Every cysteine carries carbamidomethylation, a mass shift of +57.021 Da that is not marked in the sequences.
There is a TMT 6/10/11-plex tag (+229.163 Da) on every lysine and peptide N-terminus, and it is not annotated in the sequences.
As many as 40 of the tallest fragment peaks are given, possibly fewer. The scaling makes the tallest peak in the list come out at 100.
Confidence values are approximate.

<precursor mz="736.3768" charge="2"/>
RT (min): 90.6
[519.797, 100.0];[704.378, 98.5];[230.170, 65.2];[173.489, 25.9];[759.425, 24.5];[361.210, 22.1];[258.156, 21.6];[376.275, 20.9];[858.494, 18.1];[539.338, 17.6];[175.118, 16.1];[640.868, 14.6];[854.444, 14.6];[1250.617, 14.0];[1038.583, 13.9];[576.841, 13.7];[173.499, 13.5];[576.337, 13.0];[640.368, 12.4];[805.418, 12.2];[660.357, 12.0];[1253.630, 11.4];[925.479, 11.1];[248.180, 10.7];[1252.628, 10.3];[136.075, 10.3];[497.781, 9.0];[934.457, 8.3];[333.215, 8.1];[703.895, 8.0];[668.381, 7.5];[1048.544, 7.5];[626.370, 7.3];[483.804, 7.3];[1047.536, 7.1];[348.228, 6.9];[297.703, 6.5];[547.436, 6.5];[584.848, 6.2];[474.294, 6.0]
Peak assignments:
175.12,y1
361.21,b1
474.29,b2
660.36,b4
759.43,b5
858.49,b6
258.16,y2-CH4SO
805.42,y7-CH4SO
934.46,y8-CH4SO
333.22,a1
704.38,precursor-CH4SO²⁺
136.08,imm Y
230.17,tag ion
Suggested sequence: MIEGVVYEM(ox)R (very high, 99%)
Modified residues: oxidation on M9
Precursor error: -1.6 ppm
Share of listed intensity explained: 45%
Backbone bonds with an ion: 6 of 9
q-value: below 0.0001
Observed mass: 1470.739 Da

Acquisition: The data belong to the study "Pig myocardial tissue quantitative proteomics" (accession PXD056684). The biological material was derived from Sus scrofa domesticus. Sample details: strain: Large White; material: myocardial tissue. Protease used: trypsin. The spectra come from Orbitrap Fusion, and fragmentation was by HCD.